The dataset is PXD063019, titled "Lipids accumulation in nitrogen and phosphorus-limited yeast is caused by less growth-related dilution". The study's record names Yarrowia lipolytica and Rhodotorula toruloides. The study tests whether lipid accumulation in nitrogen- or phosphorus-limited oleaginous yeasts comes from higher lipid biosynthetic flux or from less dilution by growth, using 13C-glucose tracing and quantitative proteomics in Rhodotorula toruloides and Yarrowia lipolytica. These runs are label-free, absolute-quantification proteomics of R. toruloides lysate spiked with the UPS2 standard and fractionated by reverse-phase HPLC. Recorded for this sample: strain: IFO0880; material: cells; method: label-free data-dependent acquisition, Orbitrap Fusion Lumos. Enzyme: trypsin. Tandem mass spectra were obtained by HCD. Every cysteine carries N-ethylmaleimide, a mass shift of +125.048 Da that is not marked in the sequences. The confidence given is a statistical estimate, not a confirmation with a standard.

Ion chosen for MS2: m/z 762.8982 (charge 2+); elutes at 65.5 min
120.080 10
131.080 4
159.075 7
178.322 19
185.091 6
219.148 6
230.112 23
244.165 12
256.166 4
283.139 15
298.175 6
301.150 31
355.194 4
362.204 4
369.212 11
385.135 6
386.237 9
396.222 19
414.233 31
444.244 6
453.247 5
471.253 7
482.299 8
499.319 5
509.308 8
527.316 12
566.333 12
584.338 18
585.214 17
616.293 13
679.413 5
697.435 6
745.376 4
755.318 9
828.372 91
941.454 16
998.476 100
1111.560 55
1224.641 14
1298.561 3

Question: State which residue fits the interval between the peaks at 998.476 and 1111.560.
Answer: The interval measures 113.084 and matches leucine or isoleucine (L/I), residue mass 113.084.

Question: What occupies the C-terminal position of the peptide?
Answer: Lysine (K)

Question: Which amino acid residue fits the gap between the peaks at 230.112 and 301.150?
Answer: A residue mass of 71.037, that of alanine (A), matches the observed gap of 71.038.

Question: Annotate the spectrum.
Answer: 244.165 y2, 444.244 y4, 616.293 y6, 828.372 y8, 941.454 y9, 998.476 y10, 1111.560 y11, 1224.641 y12, 159.075 b2, 230.112 b3, 301.150 b4, 414.233 b5, 527.316 b6, 584.338 b7, 355.194 y3-H2O, 283.139 b4-H2O, 396.222 b5-H2O, 509.308 b6-H2O, 566.333 b7-H2O, 679.413 b8-H2O, 131.080 a2, 386.237 a5, 499.319 a6, 256.166 int. AAL, 385.135 int. PDGD, 585.214 int. PDGDAE

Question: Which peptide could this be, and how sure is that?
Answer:
  SAAALLGLPDGDAEPK: 99%

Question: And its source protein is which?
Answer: Proteophosphoglycan ppg4 (FGENESH: predicted gene_5.433, A0A0K3CEN6, Rhodotorula toruloides), residues 459 to 474.